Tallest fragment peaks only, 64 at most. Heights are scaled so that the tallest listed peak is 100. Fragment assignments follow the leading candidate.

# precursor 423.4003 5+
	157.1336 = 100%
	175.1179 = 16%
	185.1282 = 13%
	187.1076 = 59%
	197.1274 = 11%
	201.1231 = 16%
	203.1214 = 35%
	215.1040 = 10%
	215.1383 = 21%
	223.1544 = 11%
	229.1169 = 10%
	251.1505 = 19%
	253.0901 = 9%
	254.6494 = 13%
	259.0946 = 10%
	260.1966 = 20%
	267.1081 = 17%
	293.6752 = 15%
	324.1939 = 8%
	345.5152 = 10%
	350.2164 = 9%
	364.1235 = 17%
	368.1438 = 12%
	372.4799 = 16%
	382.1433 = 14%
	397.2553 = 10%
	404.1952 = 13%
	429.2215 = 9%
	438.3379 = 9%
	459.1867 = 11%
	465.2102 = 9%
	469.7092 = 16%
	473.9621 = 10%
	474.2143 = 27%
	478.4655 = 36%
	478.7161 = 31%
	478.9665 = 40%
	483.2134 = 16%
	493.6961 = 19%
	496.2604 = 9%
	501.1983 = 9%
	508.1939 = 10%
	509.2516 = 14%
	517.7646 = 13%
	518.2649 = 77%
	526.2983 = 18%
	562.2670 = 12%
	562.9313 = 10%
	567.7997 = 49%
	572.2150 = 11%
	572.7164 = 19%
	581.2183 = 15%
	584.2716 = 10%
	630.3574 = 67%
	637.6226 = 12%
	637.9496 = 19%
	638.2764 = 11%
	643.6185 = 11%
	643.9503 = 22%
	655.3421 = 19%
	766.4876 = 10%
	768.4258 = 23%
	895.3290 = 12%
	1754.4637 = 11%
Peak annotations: 260.1966 y(2), 397.2553 y(3), 526.2983 y(4), 655.3421 y(5), 768.4258 y(6), 517.7646 y(8)++, 345.5152 y(8)+++, 562.2670 y(13)+++, 643.6185 y(15)+++, 185.1282 b(2), 483.2134 b(8)++, 254.6494 y(4)-H2O++, 509.2516 y(8)-NH3++, 157.1336 a(2), 643.9503 y(15)+++ isotope
Best match: AIEDHFDHNHELEEHLK (prob. 99%)
PTMs: none | Elemental formula: C92H133N27O31 | Monoisotopic mass: 2111.9661 Da | Precursor error: -0.5 ppm | Matched intensity: 25% | Backbone bonds with an ion: 9 of 16 | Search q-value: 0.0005 | Protein match: UTP--glucose-1-phosphate uridylyltransferase (galF, O67602)

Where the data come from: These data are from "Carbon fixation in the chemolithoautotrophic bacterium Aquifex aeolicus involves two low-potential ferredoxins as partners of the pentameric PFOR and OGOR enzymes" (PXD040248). Biological source: Aquifex aeolicus. Experimental condition: strain: VF5; material: cells; medium: SME mineral medium with H2/CO2 and thiosulfate; time: late exponential phase; extract: soluble fraction. Proteolysis was carried out with trypsin. Mass spectrometer: Q Exactive. Fragmentation method: HCD.